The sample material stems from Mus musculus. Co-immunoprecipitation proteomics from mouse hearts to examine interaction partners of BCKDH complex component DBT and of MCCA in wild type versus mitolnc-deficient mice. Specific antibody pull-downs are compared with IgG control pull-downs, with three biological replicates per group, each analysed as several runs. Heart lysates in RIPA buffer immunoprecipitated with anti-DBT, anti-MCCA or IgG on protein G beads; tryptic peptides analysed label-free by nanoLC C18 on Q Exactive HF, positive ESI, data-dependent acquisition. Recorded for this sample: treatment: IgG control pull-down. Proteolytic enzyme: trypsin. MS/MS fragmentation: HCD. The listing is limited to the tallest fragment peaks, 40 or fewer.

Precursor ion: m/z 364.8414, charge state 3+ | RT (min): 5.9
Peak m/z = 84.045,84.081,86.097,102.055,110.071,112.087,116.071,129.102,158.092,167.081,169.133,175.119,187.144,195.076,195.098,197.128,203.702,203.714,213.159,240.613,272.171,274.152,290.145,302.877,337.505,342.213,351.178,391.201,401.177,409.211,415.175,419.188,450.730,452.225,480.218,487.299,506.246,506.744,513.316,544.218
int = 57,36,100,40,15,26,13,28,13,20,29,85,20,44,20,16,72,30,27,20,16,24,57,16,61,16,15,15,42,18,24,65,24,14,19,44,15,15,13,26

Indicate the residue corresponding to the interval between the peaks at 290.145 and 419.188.
A difference of 129.043 is observed; it matches glutamate (E), residue mass 129.043.

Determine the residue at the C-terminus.
R, arginine.

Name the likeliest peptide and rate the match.
QM[Oxidation]RELEDR (near certain, 98%)

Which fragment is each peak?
{"84.045": "immonium E-H2O", "86.097": "immonium L/I", "102.055": "immonium E", "112.087": "immonium R-NH3", "158.092": "y1-NH3", "175.119": "y1", "290.145": "y2", "401.177": "y3-H2O", "409.211": "y6++", "415.175": "b3-NH3", "419.188": "y3", "544.218": "b4-NH3"}

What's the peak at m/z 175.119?
Ion: y1. m/z: 175.119. Corresponds to the last residue (R), charge 1+.